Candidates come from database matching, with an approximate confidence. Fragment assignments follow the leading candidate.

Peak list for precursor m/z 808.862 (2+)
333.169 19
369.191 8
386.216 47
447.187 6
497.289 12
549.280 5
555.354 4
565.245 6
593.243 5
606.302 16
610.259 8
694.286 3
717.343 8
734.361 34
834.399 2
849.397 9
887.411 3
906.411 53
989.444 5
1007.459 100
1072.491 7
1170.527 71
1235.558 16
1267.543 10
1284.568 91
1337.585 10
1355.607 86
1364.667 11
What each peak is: y_4 (386.216) | y_5 +Y (549.280) | y_6 +G (606.302) | y_7 +Q (734.361) | y_8 +D (849.397) | y_9 +G (906.411) | y_10 +T (1007.459) | y_11 +Y (1170.527) | y_12 +N (1284.568) | y_13 +A (1355.607) | b_5 (610.259) | y_4-NH3 (369.191) | y_7-NH3 (717.343) | y_10-H2O (989.444) | y_12-NH3 (1267.543) | y_13-H2O (1337.585) | b_5-NH3 (593.243) | b_6-NH3 (694.286)
Candidate: NFANYTGDQGYPGGR (confidence 99%)
Chemical formula: C70H97N21O24 | Calculated mass: 1615.7015 Da | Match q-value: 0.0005 | Neutral mass: 1615.709 Da | Residues whose order the peaks leave open: N1-F2, P12-R15

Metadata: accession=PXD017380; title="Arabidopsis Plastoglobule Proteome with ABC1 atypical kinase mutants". Species: Arabidopsis thaliana. Conditions of this sample: strain: Col-0; time: 2.5 weeks growth; medium: soil, 16 hour photoperiod. The protease used was trypsin. The instrument used was Q Exactive.